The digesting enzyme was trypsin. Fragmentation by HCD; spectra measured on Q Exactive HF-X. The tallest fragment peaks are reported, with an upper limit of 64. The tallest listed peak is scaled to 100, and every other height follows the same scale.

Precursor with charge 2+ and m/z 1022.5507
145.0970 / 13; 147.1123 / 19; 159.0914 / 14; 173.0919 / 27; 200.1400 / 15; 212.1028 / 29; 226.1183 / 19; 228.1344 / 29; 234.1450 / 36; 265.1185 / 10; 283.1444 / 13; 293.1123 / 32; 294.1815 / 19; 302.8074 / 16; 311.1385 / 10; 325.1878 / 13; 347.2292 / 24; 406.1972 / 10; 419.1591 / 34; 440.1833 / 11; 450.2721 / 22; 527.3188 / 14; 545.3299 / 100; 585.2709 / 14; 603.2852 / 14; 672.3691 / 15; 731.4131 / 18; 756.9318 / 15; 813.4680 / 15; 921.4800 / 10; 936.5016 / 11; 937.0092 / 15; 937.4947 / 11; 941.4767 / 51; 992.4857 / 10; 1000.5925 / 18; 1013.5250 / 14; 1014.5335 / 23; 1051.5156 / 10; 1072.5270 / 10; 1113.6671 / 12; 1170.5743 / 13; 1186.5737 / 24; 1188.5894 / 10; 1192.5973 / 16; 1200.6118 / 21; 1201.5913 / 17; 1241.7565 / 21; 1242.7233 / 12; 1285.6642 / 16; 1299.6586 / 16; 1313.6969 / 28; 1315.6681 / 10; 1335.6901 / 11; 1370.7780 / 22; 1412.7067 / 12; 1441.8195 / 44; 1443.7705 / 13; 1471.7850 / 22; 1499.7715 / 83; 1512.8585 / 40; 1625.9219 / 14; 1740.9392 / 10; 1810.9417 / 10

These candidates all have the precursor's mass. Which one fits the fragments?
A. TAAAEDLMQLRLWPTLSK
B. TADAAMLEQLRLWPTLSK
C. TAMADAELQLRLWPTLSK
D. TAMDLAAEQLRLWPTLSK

Choice D, TAMDLAAEQLRLWPTLSK.

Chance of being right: 0.99
Peak identities:
a2	145.0970
y1	147.1123
immonium W	159.0914
b2	173.0919
y2	234.1450
y3	347.2292
b4	419.1591
y5-H2O	527.3188
y5	545.3299
b6-H2O	585.2709
b6	603.2852
y6	731.4131
y13++	756.9318
y14++	813.4680
y16++	936.5016
y16++ iso1	937.0092
y8	1000.5925
precursor-H2O++	1013.5250
y9	1113.6671
b11	1200.6118
y10	1241.7565
b12	1313.6969
y11	1370.7780
y12	1441.8195
b13	1499.7715
y13	1512.8585
y14	1625.9219
y15	1740.9392
b16	1810.9417